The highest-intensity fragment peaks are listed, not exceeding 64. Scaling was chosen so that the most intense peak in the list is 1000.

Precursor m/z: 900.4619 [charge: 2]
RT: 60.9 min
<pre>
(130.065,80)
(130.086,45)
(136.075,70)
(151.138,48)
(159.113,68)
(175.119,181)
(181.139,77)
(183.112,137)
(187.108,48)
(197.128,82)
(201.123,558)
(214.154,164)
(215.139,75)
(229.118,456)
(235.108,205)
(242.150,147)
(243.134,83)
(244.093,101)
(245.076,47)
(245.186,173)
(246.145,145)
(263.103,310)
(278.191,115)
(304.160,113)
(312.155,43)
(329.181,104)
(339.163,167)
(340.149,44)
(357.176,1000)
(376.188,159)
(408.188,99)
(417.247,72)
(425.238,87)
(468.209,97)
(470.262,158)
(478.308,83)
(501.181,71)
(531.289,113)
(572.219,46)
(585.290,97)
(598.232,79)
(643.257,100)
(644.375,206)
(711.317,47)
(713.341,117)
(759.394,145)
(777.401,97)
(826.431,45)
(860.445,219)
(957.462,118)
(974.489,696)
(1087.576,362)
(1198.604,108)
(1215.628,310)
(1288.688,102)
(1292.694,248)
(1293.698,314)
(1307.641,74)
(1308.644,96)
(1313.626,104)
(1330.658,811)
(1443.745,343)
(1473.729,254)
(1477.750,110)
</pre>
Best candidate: N(deam)LQIDQINTDLNLER, 0.99
Modified residues: deamidation on N1
Cleavages seen: 13 of 14
Source protein: Myosin-9 (MYH9, P35579)
Location: 1756-1770
Residues whose order the peaks leave open: N1-L2
Peak identities: y1 (175.119); a2 (201.123); int(LQ-CO) (214.154); int(LE-CO) (215.139); b2 (229.118); int(LQ) (242.150); int(LE) (243.134); int(DQ) (244.093); y2 (304.160); a3 (329.181); b3-H2O (339.163); b3-NH3 (340.149); b3 (357.176); y3 (417.247); b4 (470.262); y4 (531.289); b5 (585.290); y5 (644.375); b6 (713.341); y6 (759.394); y13-H2O++ (777.401); b7 (826.431); y7 (860.445); y8-NH3 (957.462); y8 (974.489); y9 (1087.576); y10-NH3 (1198.604); y10 (1215.628); y11-NH3 (1313.626); y11 (1330.658); y12 (1443.745)

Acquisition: The sample is from Homo sapiens. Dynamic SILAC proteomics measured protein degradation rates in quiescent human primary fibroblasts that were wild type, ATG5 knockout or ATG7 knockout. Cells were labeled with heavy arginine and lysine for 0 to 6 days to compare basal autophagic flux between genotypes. The fragments were produced by HCD.